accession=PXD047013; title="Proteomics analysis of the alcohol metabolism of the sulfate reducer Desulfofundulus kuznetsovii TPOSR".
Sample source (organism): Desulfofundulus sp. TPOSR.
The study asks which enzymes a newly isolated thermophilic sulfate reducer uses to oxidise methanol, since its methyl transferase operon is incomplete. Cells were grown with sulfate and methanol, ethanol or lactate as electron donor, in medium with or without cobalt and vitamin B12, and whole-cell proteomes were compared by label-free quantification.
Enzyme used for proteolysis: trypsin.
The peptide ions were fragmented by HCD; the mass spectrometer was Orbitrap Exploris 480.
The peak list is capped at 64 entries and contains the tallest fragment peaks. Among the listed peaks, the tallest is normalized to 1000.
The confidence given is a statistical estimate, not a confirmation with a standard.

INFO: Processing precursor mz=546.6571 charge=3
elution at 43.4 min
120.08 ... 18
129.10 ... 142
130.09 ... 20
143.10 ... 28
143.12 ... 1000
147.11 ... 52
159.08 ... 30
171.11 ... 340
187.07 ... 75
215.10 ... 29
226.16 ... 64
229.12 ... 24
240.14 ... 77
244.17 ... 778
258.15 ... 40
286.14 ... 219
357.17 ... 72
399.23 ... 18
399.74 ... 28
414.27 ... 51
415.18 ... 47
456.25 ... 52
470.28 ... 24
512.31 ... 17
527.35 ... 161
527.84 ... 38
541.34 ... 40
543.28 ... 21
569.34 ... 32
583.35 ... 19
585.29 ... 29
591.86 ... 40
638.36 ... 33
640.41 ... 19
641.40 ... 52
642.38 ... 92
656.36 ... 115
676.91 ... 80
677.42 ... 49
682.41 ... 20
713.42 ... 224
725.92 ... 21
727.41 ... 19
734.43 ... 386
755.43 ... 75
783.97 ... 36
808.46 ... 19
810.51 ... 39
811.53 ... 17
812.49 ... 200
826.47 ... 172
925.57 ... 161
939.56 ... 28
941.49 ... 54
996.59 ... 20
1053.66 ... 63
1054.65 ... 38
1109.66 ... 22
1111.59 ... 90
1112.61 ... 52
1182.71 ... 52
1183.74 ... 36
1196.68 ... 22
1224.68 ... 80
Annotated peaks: 147.11 is y1 +K | 244.17 is y2 +P | 414.27 is y4 +GI | 527.35 is y5 +L | 642.38 is y6 +D | 713.42 is y7 +A | 812.49 is y8 +V | 925.57 is y9 +L | 1053.66 is y10 +K | 1182.71 is y11 +E | 591.86 is y11^2 | 641.40 is y12^2 +V | 676.91 is y13^2 +A | 734.43 is y14^2 +D | 783.97 is y15^2 +V | 171.11 is b2 +AV | 286.14 is b3 +D | 357.17 is b4 +A | 456.25 is b5 +V | 585.29 is b6 +E | 826.47 is b8 +KL | 996.59 is b10 +VA | 1111.59 is b11 +D | 1224.68 is b12 +L | 129.10 is y1-18 | 130.09 is y1-17 | 226.16 is y2-18 | 583.35 is y11-17^2 | 725.92 is y14-17^2 | 808.46 is b8-18 | 143.12 is a2 | 258.15 is a3 | 159.08 is int. DA-28 | 187.07 is int. DA | 215.10 is int. VD | 229.12 is int. VE | 399.23 is int. LVAD | 415.18 is int. DAVE
Candidate sequences:
* AVDAVEKLVADLGIPK (prob. 99%)
Theoretical neutral mass: 1636.9400 Da | Intensity explained: 84% | Source protein: Iron-containing alcohol dehydrogenase (GFC01_00340, A0A6N7IL94) | Observed mass: 1636.949 Da | Order not shown by the fragments: G13-I14